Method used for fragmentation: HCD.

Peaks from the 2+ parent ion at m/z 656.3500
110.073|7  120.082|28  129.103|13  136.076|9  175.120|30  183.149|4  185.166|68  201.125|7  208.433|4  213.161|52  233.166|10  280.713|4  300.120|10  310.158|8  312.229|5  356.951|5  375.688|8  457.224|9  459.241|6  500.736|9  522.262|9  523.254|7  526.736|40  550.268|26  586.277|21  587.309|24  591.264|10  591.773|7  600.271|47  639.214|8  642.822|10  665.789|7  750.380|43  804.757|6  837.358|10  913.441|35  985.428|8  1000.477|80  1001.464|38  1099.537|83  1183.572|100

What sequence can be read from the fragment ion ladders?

Precursor m/z 656.3500 at 2+ works out to 1310.685 Da neutral mass.

y ladder from the C-terminus, baseline water + proton = 19.018:
y1 175.120: +156.102 = R
y3 459.241: +284.121 = a gap that fits F + H (order open)
y4 587.309: +128.068 = Q
y5 750.380: +163.071 = Y
y6 913.441: +163.061 = Y
y7 1000.477: +87.036 = S
y8 1099.537: +99.060 = V
Taking the last y ion from MH+ leaves 212.16 = a gap that fits L/I + V (order open)

For the b series, read from the N-terminus and start from a proton (1.007):
b2 213.161: +212.154 = a gap that fits L/I + V (order open)
b3 312.229: +99.068 = V

These singly charged ions give only part of the sequence: [212.154]VSYYQ[284.121]R.

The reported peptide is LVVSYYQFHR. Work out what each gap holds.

212.154: LV, 212.152 by calculation
284.121: FH, 284.127 by calculation
Calculated mass 1310.677 Da; observed 1310.685 Da.

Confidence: 0.99
Fragment matches: Imm-H = 110.073, Imm-F = 120.082, Imm-Y = 136.076, y1 = 175.120, a2 = 185.166, b2 = 213.161, b3 = 312.229, y5^2 = 375.688, y6^2 = 457.224, y3 = 459.241, y7^2 = 500.736, y8^2 = 550.268, y4 = 587.309, y5 = 750.380, y6 = 913.441, y7 = 1000.477, y8 = 1099.537